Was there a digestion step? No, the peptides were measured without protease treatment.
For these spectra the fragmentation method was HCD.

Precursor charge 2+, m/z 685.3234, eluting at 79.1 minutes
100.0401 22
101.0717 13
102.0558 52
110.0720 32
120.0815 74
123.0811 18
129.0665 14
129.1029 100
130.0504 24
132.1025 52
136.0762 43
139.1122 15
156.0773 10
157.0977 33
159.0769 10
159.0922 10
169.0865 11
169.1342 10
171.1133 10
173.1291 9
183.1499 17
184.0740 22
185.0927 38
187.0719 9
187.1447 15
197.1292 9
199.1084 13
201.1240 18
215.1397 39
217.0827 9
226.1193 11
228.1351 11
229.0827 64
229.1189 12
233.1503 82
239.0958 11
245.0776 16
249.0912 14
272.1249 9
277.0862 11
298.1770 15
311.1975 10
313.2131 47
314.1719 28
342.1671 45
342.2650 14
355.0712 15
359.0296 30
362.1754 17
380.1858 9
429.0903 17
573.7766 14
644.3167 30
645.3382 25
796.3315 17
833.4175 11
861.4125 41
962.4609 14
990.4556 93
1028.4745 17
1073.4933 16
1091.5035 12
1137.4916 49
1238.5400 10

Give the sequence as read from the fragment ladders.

A neutral mass of 1368.632 Da follows from the precursor at m/z 685.3234 with charge 2+.

y ladder from the C-terminus, baseline water + proton = 19.018:
y1 132.1025: +113.0847 = L/I
y2 233.1503: +101.0478 = T
y3 380.1858: +147.0355 = M(+15.99)
y ion 1028.4745: +648.2887 = an unassigned stretch
From the final y ion to the whole peptide (MH+): 341.17 = an unassigned stretch

Here is the b series, read from the N-terminus and starting from a proton (1.007):
b1 100.0401: +99.0328 = G with the terminal +42.01
b2 229.0827: +129.0426 = E
b3 342.1671: +113.0844 = L/I
b5 645.3382: +303.1711 = a gap that fits F + R (order open)
b7 861.4125: +216.0743 = a gap that fits C + L/I, or D + T, or E + S (order open)
b8 990.4556: +129.0431 = E
b9 1137.4916: +147.0360 = M(+15.99)
b10 1238.5400: +101.0484 = T
Mass difference, last b ion to MH+ minus H2O: 113.09 = L/I

Result: [Acetyl]-GEL{303.1711}{216.0743}EM[Oxidation]TL, incomplete where a mass is shown. Leu and Ile weigh the same, so both are written L.

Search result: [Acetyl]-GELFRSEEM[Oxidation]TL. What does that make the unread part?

- FR: calculated 303.170, observed 303.1711
- SE: calculated 216.075, observed 216.0743
Total: 1368.623 Da calculated, 1368.632 Da from the precursor.

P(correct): 99%
Fragment assignments: 100.04 = b1, 102.06 = immonium E, 120.08 = immonium F, 132.10 = y1, 215.14 = y2-H2O, 217.08 = internal SE, 229.08 = b2, 233.15 = y2, 249.09 = internal M[Oxidation]T, 277.09 = internal EM[Oxidation], 314.17 = a3, 342.17 = b3, 362.18 = y3-H2O, 380.19 = y3, 645.34 = b5, 833.42 = a7, 861.41 = b7, 962.46 = a8, 990.46 = b8, 1028.47 = y8, 1073.49 = b9-CH4SO, 1137.49 = b9, 1238.54 = b10